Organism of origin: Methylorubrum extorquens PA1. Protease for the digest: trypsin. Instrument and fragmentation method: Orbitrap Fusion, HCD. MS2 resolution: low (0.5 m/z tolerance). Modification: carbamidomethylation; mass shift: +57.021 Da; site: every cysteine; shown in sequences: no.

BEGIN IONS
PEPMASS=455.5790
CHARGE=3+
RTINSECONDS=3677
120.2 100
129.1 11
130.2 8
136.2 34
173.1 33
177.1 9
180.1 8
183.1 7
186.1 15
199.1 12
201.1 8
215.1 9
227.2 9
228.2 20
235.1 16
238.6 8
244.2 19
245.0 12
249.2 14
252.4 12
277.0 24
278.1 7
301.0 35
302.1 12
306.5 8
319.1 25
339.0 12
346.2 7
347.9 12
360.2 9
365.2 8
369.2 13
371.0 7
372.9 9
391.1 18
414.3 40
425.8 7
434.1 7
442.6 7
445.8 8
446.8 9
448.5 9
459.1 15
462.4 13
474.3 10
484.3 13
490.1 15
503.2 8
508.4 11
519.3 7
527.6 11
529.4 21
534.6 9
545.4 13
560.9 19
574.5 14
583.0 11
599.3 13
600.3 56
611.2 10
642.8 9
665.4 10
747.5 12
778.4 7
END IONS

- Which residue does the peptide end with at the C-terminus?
  That is lysine (K).

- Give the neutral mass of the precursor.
  It is 1363.715 Da, since (m/z − 1.00728) × 3 gives that value.

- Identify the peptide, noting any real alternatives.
  #1 IYVQGGFADIGPK: confident

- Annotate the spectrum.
  120.2 → imm(F)
129.1 → y1-H2O
136.2 → imm(Y)
244.2 → y2
249.2 → a2
277.0 → b2
301.0 → y3 or y6²⁺
414.3 → y4
529.4 → y5
600.3 → y6
747.5 → y7

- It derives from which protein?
  ATP synthase epsilon chain (atpC, A0A1S1P610), residues 62 to 74.